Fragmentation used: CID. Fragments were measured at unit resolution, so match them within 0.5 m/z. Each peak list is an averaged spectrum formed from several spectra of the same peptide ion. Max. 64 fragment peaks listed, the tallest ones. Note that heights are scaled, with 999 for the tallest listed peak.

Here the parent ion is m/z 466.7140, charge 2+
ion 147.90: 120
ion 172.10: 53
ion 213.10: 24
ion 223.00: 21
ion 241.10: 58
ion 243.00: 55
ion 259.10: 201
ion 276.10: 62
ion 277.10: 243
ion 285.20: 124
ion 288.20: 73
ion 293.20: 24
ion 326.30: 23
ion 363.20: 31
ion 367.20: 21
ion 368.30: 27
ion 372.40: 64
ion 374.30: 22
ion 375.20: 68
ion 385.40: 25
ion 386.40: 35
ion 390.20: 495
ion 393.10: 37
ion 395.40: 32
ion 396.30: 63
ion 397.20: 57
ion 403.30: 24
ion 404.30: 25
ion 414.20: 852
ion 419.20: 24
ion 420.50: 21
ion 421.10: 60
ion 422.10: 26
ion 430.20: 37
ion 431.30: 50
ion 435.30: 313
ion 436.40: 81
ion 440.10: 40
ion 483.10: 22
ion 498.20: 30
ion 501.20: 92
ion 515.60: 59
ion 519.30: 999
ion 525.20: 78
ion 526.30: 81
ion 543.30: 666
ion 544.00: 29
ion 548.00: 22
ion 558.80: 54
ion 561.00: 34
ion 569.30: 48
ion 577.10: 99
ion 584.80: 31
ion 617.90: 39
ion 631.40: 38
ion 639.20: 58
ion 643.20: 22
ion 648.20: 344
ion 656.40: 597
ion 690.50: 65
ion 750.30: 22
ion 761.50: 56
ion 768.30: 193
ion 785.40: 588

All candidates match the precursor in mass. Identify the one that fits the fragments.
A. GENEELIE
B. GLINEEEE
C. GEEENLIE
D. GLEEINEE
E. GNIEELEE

E, sequence GNIEELEE. b and y ions that find a matching peak: 5 for A, 4 for B, 4 for C, 4 for D and 12 for E.

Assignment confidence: 99%
Peak identities: 519.30 -> y4, 414.20 -> b4, 543.30 -> b5, 656.40 -> b6, 785.40 -> b7, 390.20 -> y3, 648.20 -> y5, 277.10 -> y2, 259.10 -> y2-18, 768.30 -> b7-17, 285.20 -> b3, 147.90 -> y1, 501.20 -> y4-18, 526.30 -> b5-17, 525.20 -> b5-18, 396.30 -> b4-18, 172.10 -> b2